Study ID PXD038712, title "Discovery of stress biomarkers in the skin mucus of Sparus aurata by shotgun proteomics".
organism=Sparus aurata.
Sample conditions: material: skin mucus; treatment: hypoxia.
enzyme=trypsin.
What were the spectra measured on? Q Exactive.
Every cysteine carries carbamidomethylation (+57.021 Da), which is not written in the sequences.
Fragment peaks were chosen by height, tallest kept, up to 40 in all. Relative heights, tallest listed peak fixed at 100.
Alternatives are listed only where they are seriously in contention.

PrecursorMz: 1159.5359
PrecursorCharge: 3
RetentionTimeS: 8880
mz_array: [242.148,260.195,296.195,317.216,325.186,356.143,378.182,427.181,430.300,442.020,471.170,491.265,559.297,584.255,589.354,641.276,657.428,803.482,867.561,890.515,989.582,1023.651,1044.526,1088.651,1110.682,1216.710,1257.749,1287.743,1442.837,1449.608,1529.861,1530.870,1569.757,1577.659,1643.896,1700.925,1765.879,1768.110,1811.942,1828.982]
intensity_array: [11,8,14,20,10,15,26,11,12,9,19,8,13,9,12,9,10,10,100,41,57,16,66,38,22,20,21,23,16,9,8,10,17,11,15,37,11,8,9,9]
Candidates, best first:
  LGSDCATYLHMEAQDCSSYAQVVSTITDLIK, very likely
Modifications: only the fixed ones; Chemical formula: C147H234N38O53S3; Calculated monoisotopic mass: 3475.5946 Da; Mass error: -2.5 ppm; Intensity explained: 29%; Bond coverage: 10 of 30; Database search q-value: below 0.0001; Source protein: Si:ch211-210b2.2 (LOC115569421, A0A671THX7); Protein positions: 451-481; Protein's organism: Sparus aurata
Ions assigned: {"260.195": "y2 +IK", "589.354": "y5 +TDL", "803.482": "y7 +TI", "890.515": "y8 +S", "989.582": "y9 +V", "1088.651": "y10 +V", "1216.710": "y11 +Q", "1287.743": "y12 +A", "1449.608": "b13", "1577.659": "b14 +Q"}
Further peaks fit a co-eluting peptide: VMFLQGGGSGQFSGVPLNLIGLK (2+), giving y3 317.216, b3 378.182, y4 430.300, b4 491.265, y6 657.428, y8 867.561, y10 1023.651, y11 1110.682, y12 1257.749, y14 1442.837, y15 1529.861, y17 1643.896, y18 1700.925, y19 1828.982